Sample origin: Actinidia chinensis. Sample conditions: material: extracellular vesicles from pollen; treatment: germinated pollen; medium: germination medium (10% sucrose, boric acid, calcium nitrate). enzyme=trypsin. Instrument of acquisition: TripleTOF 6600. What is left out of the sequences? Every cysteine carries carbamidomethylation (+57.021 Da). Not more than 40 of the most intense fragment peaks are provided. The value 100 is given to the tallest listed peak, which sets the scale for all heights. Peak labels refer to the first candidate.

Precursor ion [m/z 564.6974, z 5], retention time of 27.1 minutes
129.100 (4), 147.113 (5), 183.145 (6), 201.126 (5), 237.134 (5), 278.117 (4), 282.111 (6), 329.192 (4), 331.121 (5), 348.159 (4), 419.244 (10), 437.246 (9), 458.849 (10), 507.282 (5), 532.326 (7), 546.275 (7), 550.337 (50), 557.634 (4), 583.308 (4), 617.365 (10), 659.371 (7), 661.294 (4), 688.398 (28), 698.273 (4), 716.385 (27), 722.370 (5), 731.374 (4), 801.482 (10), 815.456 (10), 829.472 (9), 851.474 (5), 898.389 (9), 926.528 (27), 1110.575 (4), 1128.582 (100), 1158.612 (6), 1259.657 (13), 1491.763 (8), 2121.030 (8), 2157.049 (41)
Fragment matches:
| m/z | ion |
|---|---|
| 147.113 | y1 +K |
| 617.365 | y5 |
| 688.398 | y6 +A |
| 801.482 | y7 +I |
| 1158.612 | y10 +NDQ |
| 1259.657 | y11 +T |
| 2157.049 | y19 |
| 237.134 | b2 +VH |
| 437.246 | b4 +TV |
| 550.337 | b5 +L |
| 731.374 | b13^2 |
| 419.244 | b4-H2O |
| 532.326 | b5-H2O |
| 722.370 | b13-H2O^2 |
| 201.126 | int(TV) |
Interpretation: VHTVLISTQHDETVTNDQIANDLKK
Conf.: high
Modifications: none
Calculated monoisotopic mass: 2818.4461 Da
Bonds covered: 11 of 24
Measured neutral mass: 2818.451 Da
Order not fixed by the main ion series: V1-H2, T3-V4, S7-T13, N16-Q18, N21-K24